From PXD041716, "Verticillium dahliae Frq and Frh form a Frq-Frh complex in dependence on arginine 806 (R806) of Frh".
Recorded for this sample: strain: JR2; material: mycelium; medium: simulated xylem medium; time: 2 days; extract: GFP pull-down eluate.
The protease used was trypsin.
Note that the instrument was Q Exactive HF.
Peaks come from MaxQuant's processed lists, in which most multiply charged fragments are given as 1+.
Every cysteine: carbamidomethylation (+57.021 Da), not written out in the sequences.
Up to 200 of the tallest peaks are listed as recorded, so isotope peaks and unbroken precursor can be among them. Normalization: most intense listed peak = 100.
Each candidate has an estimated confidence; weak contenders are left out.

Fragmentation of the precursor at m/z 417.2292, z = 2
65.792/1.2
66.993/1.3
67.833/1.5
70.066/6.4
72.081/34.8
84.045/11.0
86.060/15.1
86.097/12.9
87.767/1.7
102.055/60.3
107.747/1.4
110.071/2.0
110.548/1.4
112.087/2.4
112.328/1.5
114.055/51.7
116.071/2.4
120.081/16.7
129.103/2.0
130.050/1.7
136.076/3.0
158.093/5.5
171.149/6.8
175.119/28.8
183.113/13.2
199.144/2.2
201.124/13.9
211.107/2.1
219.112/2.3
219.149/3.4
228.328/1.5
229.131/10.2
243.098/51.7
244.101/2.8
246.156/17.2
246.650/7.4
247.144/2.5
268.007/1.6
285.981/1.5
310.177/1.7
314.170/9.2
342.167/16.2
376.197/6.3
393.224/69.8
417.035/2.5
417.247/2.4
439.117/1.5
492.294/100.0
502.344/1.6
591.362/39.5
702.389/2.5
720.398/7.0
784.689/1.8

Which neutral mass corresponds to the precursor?
With 1.00728 as the proton mass, (m/z − 1.00728) × 2 = 832.444 Da.

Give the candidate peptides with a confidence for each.
[Acetyl]-AEVVFAR, near certain

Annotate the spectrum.
imm. V: 72.081
imm. E-H2O: 84.045
a1: 86.060
imm. E: 102.055
imm. R-NH3: 112.087
b1: 114.055
imm. F: 120.081
y1-NH3: 158.093
internal VV-CO: 171.149
y1: 175.119
internal VV: 199.144
internal FA: 219.112
internal VF-CO: 219.149
y2-NH3: 229.131
b2: 243.098
b2 M+1: 244.101
y2: 246.156
y4^2+: 246.650
internal VF: 247.144
a3: 314.170
b3: 342.167
y3-NH3: 376.197
y3: 393.224
internal VVFA: 417.247
y4: 492.294
y5: 591.362
y6-H2O: 702.389
y6: 720.398

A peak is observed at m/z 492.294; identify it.
m/z 492.294 is identified as y4, representing the last 4 residues (VFAR), charge 1+.

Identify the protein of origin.
Ubiquitin-like domain-containing protein (BJF96_g243, A0AA44WSP1), residues 2 to 8 (other genes whose proteins hold it: 1).

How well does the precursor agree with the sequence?
By calculation the m/z is 417.2294, which means an error of -0.5 ppm.